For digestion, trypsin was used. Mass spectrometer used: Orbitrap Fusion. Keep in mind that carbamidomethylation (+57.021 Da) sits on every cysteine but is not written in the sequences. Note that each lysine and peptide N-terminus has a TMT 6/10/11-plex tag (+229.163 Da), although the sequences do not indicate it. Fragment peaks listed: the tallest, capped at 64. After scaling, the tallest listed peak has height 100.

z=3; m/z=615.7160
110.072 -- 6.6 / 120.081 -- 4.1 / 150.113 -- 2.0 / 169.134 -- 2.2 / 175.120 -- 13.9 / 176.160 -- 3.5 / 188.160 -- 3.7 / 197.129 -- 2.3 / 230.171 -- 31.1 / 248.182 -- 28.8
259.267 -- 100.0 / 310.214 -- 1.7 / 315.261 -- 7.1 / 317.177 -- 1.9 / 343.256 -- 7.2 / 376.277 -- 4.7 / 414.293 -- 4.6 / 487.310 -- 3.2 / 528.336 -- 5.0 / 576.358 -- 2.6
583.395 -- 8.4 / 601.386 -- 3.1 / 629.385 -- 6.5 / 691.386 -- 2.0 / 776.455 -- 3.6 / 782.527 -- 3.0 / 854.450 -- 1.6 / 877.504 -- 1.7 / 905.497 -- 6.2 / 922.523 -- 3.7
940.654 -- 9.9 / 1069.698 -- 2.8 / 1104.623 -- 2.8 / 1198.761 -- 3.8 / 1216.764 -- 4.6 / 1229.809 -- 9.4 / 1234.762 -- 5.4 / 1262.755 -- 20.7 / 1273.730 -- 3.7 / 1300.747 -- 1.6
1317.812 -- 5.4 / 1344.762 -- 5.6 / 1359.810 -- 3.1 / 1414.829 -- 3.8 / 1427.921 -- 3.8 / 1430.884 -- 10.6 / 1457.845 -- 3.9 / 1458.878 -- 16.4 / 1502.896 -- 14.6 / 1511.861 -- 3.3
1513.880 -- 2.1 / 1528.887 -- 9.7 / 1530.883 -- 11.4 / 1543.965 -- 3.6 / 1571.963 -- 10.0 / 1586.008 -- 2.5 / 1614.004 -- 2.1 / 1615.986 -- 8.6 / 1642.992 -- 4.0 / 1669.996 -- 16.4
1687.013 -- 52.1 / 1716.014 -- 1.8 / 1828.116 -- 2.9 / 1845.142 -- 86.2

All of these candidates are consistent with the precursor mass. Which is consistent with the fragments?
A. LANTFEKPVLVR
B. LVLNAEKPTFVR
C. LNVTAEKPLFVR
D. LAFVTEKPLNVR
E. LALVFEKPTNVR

Best fit: A

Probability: 0.99
Identified fragments: parent (1845.142) | cleaved tag (230.171) | b7 (1262.755) | b9 (1458.878) | y11 (1502.896) | y1 (175.120) | a9 (1430.884) | b10 (1571.963) | y6 (940.654) | y5 (583.395) | b1 (343.256) | a1 (315.261) | b4 (629.385) | b6 (905.497) | a7 (1234.762) | y9 (1317.812) | b3 (528.336) | y8 (1216.764) | b2 (414.293) | imm F (120.081) | y10-17 (1414.829) | y8-18 (1198.761) | a10 (1543.965) | b5 (776.455) | a4 (601.386) | b8 (1359.810) | y7 (1069.698) | a6 (877.504) | int(PVL) (310.214)